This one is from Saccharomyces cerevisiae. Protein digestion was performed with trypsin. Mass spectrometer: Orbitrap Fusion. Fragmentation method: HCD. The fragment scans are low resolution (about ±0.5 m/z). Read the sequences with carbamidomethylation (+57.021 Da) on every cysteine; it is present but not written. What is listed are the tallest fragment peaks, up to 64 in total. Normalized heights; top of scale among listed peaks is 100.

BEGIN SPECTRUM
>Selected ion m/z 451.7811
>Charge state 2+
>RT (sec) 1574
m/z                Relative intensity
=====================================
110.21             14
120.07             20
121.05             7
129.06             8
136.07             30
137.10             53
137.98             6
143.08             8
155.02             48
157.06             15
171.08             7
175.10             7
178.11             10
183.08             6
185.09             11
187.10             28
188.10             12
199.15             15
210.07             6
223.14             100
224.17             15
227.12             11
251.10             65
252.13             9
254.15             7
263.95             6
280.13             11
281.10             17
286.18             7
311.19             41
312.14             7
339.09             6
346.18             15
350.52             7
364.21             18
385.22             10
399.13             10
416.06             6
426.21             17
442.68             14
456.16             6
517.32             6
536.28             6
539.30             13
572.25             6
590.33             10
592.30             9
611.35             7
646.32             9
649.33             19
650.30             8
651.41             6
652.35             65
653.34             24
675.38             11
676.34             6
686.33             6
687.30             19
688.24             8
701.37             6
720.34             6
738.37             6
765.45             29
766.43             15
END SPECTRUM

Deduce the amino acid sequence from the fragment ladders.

The 2+ precursor ion, m/z 451.7811, has neutral mass 901.548 Da.

y ladder, read from the C-terminal end, beginning with water plus a proton (19.018):
y ion 155.02: +136.00 = an unresolved gap
y ion 254.15: +99.13 = V
y ion 311.19: +57.04 = G
y ion 426.21: +115.02 = D
y ion 539.30: +113.09 = L/I
y ion 652.35: +113.05 = L/I
y ion 765.45: +113.10 = L/I
Difference between MH+ and the last y ion: 137.10 = H

b ions in order from the N-terminus, measured from a proton (1.007):
b2 251.10: +250.09 = a gap that may be H + L/I, or S + Y (this step gives no order)
b3 364.21: +113.11 = L/I
b5 592.30: +228.09 = a gap that may be D + L/I, or E + V, or M + P, or N + N (this step gives no order)
b6 649.33: +57.03 = G
Final b -> MH+ less water: 235.21 = an unresolved gap

Reading, N- to C-terminus: HLLLDGV[gap 136.00] (unresolved stretches are given as masses). I and L are not distinguished.

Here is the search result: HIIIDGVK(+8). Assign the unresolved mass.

K(+8) accounts for the 136.00 gap (calc. 136.109).
Calculated mass 901.548 Da; observed 901.548 Da.

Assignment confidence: 99%
Marked peaks:
| m/z | ion |
|---|---|
| 223.14 | a2 |
| 652.35 | y6 |
| 251.10 | b2 |
| 137.10 | y1-H2O |
| 155.02 | y1 |
| 311.19 | y3 |
| 765.45 | y7 |
| 653.34 | y6 13C |
| 649.33 | b6 |
| 364.21 | b3 |
| 426.21 | y4 |
| 346.18 | b3-H2O |
| 766.43 | y7 13C |
| 442.68 | prec-H2O^2 |
| 539.30 | y5 |
| 592.30 | b5 |
| 650.30 | b6 13C |
| 254.15 | y2 |